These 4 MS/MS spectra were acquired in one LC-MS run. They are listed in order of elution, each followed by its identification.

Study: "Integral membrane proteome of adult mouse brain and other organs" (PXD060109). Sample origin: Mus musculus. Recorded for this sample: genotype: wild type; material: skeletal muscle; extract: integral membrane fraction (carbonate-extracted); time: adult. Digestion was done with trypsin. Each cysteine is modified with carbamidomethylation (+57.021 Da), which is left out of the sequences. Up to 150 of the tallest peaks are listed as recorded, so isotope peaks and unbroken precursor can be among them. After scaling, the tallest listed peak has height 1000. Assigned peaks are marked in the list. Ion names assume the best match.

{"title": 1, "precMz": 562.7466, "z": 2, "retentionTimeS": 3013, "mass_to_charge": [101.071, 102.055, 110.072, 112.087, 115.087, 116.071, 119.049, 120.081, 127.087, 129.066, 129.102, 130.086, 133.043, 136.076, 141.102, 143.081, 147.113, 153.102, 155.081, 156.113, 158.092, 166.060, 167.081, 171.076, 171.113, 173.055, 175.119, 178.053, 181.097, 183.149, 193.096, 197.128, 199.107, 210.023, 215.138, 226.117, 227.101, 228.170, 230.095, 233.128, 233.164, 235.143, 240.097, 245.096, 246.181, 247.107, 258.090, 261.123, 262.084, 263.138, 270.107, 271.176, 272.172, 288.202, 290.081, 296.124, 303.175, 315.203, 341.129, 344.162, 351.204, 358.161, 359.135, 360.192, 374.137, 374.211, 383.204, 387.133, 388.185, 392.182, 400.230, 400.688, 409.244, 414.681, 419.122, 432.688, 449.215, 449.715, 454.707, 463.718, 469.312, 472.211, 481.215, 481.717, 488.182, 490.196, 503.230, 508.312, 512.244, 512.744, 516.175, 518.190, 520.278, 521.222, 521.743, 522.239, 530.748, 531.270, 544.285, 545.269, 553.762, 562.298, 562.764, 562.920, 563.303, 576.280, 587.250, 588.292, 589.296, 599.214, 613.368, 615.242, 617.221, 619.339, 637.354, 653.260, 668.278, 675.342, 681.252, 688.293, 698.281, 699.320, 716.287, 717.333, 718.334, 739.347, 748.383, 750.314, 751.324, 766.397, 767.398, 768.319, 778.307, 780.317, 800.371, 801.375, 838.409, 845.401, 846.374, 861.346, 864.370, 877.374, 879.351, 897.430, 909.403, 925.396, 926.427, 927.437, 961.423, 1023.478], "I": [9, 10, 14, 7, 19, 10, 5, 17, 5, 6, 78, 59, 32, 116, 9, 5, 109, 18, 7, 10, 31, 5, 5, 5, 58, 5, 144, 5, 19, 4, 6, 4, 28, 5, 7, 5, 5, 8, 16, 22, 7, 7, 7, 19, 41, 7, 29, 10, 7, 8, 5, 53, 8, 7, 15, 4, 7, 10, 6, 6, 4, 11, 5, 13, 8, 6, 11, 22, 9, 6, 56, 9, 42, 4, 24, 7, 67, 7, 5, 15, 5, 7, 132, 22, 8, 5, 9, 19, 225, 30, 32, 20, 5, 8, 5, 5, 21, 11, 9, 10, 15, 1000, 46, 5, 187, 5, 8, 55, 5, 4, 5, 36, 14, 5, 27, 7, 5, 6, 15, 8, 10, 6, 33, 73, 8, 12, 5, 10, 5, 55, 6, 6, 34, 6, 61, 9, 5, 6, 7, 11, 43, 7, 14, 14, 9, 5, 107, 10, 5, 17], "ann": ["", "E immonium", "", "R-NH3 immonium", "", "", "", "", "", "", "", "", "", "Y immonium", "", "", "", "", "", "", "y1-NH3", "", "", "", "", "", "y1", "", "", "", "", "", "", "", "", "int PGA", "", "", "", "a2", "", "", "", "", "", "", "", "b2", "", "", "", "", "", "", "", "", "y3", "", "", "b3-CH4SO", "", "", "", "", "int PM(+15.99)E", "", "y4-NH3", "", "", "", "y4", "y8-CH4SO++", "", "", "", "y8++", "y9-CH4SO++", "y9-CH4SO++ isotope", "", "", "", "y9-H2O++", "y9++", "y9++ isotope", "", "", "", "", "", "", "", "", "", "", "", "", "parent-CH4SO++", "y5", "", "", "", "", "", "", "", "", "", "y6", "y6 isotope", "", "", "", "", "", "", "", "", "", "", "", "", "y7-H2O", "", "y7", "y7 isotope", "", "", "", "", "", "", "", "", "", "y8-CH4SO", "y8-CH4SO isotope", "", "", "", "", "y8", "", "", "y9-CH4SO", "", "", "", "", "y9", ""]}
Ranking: {"YPM(+15.99)EGMPGAR": "high"}
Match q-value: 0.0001
Taxon: Mus musculus
Likely interfering peptide: TPCEEVYVK (2+), giving y1 147.113, b2 199.107, y2 246.181, b3 359.135, y3 409.244, b4 488.182, y4 508.312, b5 617.221, y5 637.354, b6 716.287, y6 766.397, b7 879.351, y7 926.427, y8 1023.478

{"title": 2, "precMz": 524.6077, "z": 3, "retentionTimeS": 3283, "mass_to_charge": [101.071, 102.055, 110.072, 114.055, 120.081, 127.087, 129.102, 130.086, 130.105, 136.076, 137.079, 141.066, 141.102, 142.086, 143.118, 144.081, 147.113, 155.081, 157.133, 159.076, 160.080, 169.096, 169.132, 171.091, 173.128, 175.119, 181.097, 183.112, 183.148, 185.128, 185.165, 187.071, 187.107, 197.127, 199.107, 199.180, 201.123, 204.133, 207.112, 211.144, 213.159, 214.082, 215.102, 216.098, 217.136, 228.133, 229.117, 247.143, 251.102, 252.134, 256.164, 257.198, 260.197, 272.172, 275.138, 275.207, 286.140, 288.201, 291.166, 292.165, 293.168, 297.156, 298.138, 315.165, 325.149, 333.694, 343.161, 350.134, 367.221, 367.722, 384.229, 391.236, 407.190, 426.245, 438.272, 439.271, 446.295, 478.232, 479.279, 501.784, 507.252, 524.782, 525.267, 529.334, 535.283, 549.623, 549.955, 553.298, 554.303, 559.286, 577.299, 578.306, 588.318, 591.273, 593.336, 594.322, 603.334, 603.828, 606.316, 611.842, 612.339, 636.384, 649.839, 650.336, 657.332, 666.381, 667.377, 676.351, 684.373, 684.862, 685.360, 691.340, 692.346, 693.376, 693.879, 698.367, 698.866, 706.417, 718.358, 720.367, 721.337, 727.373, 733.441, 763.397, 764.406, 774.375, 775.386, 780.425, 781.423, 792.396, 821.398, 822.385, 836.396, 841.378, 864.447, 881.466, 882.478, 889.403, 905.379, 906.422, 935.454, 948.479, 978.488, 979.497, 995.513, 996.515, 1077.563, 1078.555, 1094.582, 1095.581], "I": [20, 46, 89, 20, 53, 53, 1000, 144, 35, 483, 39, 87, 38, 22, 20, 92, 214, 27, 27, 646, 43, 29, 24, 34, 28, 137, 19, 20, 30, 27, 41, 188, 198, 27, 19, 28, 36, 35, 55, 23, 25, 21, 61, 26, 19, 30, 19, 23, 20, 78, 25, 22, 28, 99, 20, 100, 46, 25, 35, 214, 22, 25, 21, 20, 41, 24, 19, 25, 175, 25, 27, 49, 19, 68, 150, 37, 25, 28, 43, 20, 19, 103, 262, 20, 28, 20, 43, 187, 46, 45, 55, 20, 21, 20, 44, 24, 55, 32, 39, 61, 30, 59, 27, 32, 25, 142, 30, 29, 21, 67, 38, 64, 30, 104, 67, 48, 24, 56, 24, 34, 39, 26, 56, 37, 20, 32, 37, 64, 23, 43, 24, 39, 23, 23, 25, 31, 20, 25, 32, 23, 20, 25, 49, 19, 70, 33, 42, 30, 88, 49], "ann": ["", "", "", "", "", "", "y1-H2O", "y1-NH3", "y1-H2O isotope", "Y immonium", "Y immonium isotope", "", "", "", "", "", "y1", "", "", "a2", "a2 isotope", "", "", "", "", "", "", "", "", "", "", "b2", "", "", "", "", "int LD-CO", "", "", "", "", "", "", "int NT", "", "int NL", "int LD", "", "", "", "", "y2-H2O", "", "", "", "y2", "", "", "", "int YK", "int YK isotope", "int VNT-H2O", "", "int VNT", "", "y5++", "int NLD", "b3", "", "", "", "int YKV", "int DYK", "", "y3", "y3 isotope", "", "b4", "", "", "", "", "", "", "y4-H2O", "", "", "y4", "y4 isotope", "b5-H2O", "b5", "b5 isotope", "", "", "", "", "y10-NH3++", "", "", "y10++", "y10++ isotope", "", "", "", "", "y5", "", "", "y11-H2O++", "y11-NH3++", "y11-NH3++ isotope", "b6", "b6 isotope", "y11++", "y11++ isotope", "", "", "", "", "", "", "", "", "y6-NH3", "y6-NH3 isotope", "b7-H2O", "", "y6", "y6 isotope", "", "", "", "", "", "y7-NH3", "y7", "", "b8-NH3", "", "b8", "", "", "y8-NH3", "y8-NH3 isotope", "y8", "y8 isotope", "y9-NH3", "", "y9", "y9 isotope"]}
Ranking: {"DAYKVNTNLDYKK": "high"}
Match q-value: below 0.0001
Taxon: Mus musculus

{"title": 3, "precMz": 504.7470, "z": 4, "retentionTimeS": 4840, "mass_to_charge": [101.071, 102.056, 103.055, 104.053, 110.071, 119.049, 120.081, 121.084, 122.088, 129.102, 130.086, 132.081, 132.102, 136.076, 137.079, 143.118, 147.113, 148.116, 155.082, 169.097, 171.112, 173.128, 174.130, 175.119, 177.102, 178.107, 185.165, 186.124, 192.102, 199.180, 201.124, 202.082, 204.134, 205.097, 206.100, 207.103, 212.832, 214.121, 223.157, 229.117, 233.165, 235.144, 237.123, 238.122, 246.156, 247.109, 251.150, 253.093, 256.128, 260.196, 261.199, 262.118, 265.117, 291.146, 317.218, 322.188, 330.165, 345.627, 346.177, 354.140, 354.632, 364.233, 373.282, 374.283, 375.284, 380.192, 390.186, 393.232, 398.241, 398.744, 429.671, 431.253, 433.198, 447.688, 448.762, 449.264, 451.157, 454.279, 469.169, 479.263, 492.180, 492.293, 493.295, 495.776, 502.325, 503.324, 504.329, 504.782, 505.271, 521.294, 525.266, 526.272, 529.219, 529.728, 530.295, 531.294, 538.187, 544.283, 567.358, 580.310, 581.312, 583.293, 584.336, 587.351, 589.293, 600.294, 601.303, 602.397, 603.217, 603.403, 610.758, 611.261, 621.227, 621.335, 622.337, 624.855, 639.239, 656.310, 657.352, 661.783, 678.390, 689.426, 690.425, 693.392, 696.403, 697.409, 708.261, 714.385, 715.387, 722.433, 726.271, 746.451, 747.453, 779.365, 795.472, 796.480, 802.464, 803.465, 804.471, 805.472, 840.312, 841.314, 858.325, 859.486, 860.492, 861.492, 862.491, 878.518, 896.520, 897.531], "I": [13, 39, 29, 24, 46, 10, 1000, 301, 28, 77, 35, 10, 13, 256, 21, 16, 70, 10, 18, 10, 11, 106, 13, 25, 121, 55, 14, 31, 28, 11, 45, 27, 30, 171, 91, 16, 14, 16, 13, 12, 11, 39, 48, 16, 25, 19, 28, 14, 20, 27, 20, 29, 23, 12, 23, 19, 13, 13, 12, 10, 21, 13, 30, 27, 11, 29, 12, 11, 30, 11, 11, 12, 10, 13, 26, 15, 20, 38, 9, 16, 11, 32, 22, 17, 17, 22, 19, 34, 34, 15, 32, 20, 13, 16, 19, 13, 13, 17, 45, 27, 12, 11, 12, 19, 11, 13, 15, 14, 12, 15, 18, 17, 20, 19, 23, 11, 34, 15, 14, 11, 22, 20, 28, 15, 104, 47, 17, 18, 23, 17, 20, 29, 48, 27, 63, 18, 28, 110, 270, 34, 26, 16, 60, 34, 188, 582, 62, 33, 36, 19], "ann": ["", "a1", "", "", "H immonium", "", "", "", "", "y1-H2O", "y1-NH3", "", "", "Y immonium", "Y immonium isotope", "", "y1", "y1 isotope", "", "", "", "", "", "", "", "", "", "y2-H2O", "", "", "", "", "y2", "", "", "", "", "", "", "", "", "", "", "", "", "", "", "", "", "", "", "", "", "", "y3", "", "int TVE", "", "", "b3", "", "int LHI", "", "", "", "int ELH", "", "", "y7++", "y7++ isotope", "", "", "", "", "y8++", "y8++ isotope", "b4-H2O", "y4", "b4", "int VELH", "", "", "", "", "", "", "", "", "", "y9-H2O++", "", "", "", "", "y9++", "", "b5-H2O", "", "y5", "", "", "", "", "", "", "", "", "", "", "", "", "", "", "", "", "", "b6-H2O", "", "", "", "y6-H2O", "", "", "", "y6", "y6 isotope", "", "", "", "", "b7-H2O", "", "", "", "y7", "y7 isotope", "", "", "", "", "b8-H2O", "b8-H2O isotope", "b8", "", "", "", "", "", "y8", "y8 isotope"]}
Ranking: {"ESHDSTSNVYTVELHIGK": "high"}
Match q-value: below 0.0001
Taxon: Mus musculus
Likely interfering peptide: FGGGSVELLK (2+), giving b2 205.097, y2 260.196, b3 262.118, y3 373.282, y4 502.325, y8 802.464, y9 859.486

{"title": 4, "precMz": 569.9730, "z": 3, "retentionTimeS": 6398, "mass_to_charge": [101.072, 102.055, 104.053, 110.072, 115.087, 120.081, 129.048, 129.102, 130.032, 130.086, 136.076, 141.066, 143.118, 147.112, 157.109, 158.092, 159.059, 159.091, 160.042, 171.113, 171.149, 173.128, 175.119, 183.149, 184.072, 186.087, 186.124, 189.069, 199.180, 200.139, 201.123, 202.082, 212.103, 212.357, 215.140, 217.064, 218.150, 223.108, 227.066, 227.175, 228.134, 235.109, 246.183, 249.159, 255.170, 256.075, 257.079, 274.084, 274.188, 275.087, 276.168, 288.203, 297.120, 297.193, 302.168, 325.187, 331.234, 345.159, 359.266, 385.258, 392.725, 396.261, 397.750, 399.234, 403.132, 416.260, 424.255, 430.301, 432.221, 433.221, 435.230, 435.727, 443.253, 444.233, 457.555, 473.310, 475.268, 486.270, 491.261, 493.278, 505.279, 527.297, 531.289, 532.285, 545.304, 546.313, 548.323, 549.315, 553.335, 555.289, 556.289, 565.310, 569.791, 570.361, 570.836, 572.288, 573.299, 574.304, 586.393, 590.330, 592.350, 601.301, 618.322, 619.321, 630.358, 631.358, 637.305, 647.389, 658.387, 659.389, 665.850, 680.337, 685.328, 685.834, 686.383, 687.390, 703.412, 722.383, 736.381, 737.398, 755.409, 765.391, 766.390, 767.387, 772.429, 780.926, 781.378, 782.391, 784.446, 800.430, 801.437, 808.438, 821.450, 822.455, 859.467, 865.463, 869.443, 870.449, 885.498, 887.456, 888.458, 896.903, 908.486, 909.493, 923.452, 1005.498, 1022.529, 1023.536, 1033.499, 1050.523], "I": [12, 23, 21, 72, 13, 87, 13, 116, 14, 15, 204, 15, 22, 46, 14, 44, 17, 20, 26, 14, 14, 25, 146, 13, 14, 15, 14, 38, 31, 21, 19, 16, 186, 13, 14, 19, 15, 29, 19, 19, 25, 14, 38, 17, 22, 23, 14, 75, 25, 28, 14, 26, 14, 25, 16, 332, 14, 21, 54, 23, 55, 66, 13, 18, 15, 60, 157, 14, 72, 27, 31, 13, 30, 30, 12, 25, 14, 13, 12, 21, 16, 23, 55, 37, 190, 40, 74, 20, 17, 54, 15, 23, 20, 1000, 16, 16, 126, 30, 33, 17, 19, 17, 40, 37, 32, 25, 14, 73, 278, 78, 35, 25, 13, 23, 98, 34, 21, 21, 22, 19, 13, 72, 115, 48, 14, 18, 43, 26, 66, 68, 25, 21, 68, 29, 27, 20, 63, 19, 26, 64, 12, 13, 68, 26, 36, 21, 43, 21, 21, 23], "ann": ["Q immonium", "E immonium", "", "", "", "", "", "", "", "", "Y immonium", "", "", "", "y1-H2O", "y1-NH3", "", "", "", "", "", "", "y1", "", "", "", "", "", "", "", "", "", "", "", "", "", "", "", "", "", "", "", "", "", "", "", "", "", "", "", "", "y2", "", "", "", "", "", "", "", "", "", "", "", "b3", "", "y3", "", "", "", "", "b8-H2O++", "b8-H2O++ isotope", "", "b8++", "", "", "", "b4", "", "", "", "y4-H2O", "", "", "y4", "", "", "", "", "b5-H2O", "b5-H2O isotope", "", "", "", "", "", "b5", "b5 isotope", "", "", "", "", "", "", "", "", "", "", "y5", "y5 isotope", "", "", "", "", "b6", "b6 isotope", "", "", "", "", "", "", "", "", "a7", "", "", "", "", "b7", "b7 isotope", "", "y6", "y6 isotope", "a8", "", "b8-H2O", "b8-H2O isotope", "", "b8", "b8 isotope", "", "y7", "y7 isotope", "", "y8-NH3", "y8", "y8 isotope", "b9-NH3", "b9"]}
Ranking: {"RELSSLNSYLEQLR": "high"}
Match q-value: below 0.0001
Taxon: Mus musculus